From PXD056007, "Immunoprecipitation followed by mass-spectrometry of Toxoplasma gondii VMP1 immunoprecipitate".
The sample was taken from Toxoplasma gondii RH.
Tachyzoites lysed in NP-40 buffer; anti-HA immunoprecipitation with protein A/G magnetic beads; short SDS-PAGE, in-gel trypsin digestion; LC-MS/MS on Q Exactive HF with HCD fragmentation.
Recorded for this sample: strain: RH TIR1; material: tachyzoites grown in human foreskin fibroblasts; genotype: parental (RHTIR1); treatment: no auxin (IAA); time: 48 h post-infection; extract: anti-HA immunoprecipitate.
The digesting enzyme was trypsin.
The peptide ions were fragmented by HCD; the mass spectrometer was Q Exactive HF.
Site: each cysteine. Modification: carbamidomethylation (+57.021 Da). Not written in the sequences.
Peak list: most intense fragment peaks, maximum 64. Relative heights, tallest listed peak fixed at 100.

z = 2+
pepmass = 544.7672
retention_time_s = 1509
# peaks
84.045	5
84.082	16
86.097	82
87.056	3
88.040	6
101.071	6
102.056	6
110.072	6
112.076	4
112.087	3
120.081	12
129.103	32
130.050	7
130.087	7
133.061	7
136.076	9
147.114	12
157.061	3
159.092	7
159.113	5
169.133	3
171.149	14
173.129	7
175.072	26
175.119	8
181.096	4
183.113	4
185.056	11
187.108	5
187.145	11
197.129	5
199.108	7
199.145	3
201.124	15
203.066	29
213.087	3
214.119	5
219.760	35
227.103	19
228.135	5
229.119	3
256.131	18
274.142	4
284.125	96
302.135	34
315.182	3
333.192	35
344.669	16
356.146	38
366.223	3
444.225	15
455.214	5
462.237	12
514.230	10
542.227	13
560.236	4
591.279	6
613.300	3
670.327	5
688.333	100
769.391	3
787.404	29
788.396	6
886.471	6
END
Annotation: y1 at 147.114, y2 at 333.192, y3 at 462.237, y4 at 591.279, y5 at 688.333, y5^2+ at 344.669, y6 at 787.404, y7 at 886.471, b2 at 203.066, b3 at 302.135, y1-H2O at 129.103, y1-NH3 at 130.087, y2-H2O at 315.182, y3-H2O at 444.225, y5-H2O at 670.327, y6-H2O at 769.391, b2-H2O at 185.056, b3-H2O at 284.125, a1 at 88.040, a2 at 175.072, a3 at 274.142, internal SV-CO at 159.113, internal VP-CO at 169.133, internal VV-CO at 171.149, internal SV at 187.108, internal VP at 197.129, internal PE-CO at 199.108, internal VV at 199.145, internal PE at 227.103, internal PEE at 356.146, internal VPEE at 455.214, internal PEEW at 542.227, immonium E-H2O at 84.045, immonium K-NH3 at 84.082, immonium E at 102.056, immonium W at 159.092
Top hit: DSVVPEEWK
Confidence in the match: 99%
Elemental formula: C49H73N11O17
Calculated mass: 1087.5186 Da
Error: +1.2 ppm
Backbone bonds with an ion: 7 of 8
Protein: Alveolin domain containing intermediate filament IMC1 (BN1205_024030, A0A0F7V263)
Residues whose order the peaks leave open: D1-S2